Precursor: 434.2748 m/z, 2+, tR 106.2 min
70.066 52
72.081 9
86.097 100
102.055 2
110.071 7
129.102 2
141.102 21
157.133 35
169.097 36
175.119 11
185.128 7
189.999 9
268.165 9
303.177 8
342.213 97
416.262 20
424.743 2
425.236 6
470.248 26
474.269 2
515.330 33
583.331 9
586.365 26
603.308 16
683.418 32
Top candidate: AIPAVLAGR
Est. probability: 0.99
Mods: none; Calculated monoisotopic mass: 866.5338 Da; Mass error: +1.5 ppm; Explained intensity: 86%; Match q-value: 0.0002; Taxon: Pseudomonas putida; Measured neutral mass: 866.535 Da; Order not fixed by the main ion series: A1-I2, A7-G8
Assignments: y1 = 175.119 | y3 = 303.177 | y4 = 416.262 | y5 = 515.330 | y6 = 586.365 | y7 = 683.418 | y7++ = 342.213 | b2 = 185.128 | a2 = 157.133 | internal-PA-CO = 141.102 | internal-PA = 169.097 | internal-PAV = 268.165 | Imm-P = 70.066 | Imm-V = 72.081 | Imm-L/I = 86.097

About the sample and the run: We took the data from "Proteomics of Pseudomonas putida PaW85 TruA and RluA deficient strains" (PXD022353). Sample source (organism): Pseudomonas putida KT2440. Conditions of this sample: strain: PaW85 (KT2440 isogenic); material: whole cells; genotype: wild type; medium: M9 glucose + casamino acids; time: mid-log phase. Proteins were cut into peptides with trypsin. These spectra were measured on LTQ Orbitrap XL.